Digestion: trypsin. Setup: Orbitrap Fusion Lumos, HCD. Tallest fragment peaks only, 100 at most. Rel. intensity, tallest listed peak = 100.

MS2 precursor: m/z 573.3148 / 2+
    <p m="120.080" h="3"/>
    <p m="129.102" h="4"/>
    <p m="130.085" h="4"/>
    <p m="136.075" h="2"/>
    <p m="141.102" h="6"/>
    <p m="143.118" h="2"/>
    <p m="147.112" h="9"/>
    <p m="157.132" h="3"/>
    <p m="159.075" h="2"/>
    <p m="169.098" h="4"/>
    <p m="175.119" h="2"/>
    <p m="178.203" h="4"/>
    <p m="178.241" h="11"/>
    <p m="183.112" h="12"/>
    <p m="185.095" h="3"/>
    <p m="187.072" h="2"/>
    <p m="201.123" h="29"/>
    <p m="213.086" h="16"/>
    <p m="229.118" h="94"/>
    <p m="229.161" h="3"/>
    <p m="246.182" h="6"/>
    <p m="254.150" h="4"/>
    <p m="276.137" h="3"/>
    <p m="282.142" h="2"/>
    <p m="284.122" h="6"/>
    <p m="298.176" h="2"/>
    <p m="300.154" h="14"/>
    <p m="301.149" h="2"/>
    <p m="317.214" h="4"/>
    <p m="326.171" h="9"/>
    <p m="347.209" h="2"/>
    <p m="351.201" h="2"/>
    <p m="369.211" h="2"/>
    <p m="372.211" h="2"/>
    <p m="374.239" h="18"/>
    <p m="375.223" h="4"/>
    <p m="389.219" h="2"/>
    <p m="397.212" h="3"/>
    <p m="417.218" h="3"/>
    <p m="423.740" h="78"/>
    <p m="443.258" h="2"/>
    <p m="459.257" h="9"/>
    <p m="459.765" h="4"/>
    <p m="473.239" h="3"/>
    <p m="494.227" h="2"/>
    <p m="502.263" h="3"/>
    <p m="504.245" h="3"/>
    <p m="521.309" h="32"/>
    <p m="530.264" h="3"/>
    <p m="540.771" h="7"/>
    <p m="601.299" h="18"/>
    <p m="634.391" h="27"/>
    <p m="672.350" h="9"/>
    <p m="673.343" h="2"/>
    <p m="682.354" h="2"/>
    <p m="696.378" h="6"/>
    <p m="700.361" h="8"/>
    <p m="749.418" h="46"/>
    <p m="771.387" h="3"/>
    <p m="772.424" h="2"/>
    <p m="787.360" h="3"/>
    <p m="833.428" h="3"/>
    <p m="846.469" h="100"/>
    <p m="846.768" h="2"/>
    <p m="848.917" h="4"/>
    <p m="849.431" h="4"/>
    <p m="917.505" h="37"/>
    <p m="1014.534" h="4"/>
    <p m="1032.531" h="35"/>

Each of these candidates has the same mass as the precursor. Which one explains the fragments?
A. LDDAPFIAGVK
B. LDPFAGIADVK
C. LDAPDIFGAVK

C fits best.

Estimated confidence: secure
Labelled peaks:
120.080	F immonium
129.102	y1-H2O
130.085	y1-NH3
141.102	AP-CO internal
147.112	y1
159.075	DA-CO internal
169.098	AP internal
187.072	DA internal
201.123	a2
213.086	PD internal
229.118	b2
246.182	y2
282.142	b3-H2O
284.122	DAP internal
300.154	b3
317.214	y3
326.171	PDI internal
369.211	a4
374.239	y4
389.219	IFGA internal
397.212	b4
423.740	y8++
459.257	y9++
473.239	PDIF internal
494.227	b5-H2O
521.309	y5
530.264	PDIFG internal
601.299	PDIFGA internal
634.391	y6
749.418	y7
846.469	y8
917.505	y9
1032.531	y10